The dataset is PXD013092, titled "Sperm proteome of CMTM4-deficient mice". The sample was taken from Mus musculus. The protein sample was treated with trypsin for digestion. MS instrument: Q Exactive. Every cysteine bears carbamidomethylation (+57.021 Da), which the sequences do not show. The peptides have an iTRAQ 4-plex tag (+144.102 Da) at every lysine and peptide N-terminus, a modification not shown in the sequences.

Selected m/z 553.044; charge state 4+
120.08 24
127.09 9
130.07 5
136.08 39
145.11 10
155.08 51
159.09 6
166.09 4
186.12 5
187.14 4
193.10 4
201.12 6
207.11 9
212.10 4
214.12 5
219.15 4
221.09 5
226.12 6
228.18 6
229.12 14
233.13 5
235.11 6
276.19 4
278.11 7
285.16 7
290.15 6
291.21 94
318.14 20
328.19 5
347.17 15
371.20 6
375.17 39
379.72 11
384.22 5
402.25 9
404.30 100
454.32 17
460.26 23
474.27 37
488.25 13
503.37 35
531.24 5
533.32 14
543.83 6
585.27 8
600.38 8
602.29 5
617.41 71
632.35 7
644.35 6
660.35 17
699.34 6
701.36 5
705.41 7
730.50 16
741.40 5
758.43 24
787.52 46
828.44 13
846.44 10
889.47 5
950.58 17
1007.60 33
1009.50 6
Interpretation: TIDWVSFVEVMPQNQK (probable)
Modified residues: only the fixed ones | Elemental formula: C95[13C]6H157N23[15N]2O28S | Calculated monoisotopic mass: 2208.1493 Da | Share of listed intensity explained: 29% | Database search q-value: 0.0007 | Protein match: ATP synthase peripheral stalk subunit d, mitochondrial (Atp5pd, Q9DCX2) | Position in protein: 10-25 | Observed mass: 2208.147 Da
Marked peaks: {"291.21": "y1", "474.27": "b3", "758.43": "y5", "120.08": "immonium F", "660.35": "b4", "533.32": "y3", "828.44": "b6-H2O", "379.72": "y5++", "145.11": "intact tag", "402.25": "y2-NH3", "632.35": "a4", "644.35": "y4-NH3", "159.09": "immonium W", "371.20": "y5-NH3++", "741.40": "b5-H2O", "889.47": "y6", "328.19": "int VEV"}